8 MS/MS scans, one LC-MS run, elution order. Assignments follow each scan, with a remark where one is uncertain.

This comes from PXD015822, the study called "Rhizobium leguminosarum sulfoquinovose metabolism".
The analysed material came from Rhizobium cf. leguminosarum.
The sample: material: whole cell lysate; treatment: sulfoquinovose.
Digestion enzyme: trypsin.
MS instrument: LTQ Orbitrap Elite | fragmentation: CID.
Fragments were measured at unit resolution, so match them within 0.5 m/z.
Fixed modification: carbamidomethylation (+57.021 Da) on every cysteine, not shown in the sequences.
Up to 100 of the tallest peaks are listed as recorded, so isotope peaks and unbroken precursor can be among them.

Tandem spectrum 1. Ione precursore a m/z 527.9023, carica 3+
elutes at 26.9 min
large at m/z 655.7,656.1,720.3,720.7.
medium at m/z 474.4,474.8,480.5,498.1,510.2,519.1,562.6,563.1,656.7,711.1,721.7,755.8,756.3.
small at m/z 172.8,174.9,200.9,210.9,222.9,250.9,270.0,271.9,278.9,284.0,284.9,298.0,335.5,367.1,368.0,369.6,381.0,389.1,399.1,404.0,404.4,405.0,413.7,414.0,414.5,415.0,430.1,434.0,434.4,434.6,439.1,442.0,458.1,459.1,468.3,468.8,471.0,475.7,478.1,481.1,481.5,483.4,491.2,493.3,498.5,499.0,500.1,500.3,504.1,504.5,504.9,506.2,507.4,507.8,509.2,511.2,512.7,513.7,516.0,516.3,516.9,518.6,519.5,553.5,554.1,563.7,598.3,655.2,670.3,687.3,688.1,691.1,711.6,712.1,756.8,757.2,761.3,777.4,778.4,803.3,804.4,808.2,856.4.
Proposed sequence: AAEWEQEEYDRR [fairly high, 95%]
Peaks accounted for: 458.1 b4; 480.5 y10³⁺; 498.1 y7²⁺; 562.6 y8²⁺; 655.7 y9²⁺; 720.3 y10²⁺; 756.3 y11²⁺

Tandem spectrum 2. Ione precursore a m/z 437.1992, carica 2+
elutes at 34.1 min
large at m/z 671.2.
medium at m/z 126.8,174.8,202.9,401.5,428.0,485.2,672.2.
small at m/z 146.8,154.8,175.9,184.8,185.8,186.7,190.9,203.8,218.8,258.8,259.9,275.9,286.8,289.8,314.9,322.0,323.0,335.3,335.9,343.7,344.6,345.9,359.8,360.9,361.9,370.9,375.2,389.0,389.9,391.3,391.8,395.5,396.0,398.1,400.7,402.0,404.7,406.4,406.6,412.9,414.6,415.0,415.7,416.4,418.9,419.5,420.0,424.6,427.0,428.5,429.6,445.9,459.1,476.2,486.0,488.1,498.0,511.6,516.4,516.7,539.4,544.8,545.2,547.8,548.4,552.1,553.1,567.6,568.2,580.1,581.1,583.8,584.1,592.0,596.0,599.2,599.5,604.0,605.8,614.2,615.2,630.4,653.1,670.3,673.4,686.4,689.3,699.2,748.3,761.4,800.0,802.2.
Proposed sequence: DAMAYFR [very low, 20%] / EMAGYFR [very low, 5%]
Peaks accounted for, taking the likeliest candidate: 174.8 y1; 322.0 y2; 389.0 b4; 389.9 b4 iso1; 428.0 prec-H2O²⁺; 485.2 y3; 486.0 y3 iso1; 671.2 a6

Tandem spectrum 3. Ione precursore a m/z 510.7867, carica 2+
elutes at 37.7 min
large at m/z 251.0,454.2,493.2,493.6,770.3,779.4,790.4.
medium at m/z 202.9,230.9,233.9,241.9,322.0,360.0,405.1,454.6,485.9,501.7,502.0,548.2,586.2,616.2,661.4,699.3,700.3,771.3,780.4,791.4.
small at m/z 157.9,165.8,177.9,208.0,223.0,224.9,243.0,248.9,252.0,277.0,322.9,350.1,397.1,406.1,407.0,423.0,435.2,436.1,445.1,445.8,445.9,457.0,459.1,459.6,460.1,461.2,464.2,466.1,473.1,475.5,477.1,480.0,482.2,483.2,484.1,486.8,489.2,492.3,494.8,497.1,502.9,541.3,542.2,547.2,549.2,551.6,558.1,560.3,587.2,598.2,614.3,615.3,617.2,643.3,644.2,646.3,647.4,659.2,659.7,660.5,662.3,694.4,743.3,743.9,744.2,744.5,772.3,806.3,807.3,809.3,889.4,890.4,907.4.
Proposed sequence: LHALYFTR [very low, 30%]
Peaks accounted for: 251.0 b2; 322.0 b3; 405.1 y3-H2O; 435.2 b4; 436.1 b4 iso1; 454.2 y7²⁺; 501.7 prec-H2O²⁺; 586.2 y4; 587.2 y4 iso1; 598.2 b5; 699.3 y5; 700.3 y5 iso1; 770.3 y6; 771.3 y6 iso1; 889.4 y7-H2O; 907.4 y7

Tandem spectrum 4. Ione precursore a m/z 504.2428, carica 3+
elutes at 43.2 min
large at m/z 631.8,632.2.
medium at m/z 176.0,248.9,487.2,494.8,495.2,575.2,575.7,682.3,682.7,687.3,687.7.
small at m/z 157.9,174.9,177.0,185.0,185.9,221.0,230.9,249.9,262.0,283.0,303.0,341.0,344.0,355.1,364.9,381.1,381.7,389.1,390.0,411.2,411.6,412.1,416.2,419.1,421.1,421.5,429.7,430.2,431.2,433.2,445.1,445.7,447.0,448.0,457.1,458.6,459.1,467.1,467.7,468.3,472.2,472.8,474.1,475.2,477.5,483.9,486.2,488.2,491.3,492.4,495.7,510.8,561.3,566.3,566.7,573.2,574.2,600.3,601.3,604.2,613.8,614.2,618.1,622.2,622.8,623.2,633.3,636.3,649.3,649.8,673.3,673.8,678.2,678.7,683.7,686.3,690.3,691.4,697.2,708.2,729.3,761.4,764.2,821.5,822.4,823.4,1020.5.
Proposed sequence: no peptide assigned

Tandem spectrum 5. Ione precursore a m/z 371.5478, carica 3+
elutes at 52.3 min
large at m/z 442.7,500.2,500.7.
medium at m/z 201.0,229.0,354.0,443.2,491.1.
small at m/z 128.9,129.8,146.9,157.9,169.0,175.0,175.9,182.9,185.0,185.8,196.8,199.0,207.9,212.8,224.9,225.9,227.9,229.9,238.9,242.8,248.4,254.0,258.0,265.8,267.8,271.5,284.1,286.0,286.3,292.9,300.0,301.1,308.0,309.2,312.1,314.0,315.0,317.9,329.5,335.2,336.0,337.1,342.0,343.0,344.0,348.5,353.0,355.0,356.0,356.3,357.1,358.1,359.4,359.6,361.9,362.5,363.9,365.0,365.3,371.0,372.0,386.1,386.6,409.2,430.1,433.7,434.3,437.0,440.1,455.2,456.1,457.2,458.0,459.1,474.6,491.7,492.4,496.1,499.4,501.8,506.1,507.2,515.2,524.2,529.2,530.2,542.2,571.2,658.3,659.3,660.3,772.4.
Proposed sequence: MPNIAALRAR [low, 40%]
Peaks accounted for: 175.0 y1; 201.0 a2; 229.0 b2; 343.0 b3; 442.7 y8²⁺; 491.1 y9²⁺

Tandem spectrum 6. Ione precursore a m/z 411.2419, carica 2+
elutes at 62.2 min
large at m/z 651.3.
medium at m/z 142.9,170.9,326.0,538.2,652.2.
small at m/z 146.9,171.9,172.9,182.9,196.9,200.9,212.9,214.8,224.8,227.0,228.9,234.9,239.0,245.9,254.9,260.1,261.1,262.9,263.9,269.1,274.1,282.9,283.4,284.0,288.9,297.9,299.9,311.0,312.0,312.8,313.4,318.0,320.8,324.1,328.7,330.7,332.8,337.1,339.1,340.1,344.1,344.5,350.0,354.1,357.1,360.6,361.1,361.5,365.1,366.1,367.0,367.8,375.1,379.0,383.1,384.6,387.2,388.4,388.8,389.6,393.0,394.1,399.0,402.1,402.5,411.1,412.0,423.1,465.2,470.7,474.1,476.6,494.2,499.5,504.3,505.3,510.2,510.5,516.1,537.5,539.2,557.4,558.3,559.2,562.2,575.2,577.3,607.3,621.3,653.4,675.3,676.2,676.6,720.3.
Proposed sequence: GLIDYIK [medium, 80%] / LGLDYLK [very low, 5%]
Peaks accounted for, taking the likeliest candidate: 142.9 a2; 146.9 y1; 170.9 b2; 284.0 b3; 326.0 y5²⁺; 402.1 prec-H2O²⁺; 423.1 y3; 538.2 y4; 539.2 y4 iso1; 651.3 y5; 652.2 y5 iso1; 675.3 b6; 676.2 b6 iso1

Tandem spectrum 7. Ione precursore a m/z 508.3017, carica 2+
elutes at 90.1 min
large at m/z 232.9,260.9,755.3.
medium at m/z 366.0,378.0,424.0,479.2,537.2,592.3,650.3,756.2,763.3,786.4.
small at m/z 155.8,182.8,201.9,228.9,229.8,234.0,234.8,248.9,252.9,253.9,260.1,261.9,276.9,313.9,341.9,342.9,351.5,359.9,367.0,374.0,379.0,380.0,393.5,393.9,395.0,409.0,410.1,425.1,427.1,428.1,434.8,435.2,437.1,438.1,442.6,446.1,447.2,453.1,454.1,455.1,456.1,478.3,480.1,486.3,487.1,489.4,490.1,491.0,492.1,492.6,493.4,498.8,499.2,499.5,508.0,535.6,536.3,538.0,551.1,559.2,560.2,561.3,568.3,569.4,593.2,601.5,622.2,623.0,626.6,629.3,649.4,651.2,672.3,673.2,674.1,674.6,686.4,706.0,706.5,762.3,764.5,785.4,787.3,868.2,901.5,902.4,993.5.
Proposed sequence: unknown

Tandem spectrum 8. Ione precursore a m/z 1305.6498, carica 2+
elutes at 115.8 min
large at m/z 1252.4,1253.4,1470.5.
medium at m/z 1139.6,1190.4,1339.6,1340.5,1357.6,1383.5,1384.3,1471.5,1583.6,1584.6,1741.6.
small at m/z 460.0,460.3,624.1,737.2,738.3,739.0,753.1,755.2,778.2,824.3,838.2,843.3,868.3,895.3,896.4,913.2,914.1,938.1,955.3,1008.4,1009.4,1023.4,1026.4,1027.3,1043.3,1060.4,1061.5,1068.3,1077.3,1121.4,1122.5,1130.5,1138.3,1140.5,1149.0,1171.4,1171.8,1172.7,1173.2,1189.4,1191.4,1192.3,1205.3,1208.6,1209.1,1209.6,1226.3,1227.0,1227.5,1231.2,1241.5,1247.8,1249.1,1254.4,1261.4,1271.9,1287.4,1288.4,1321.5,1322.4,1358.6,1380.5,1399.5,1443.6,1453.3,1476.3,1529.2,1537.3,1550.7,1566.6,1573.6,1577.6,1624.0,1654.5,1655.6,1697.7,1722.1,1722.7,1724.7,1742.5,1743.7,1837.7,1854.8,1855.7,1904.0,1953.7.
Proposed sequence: no peptide assigned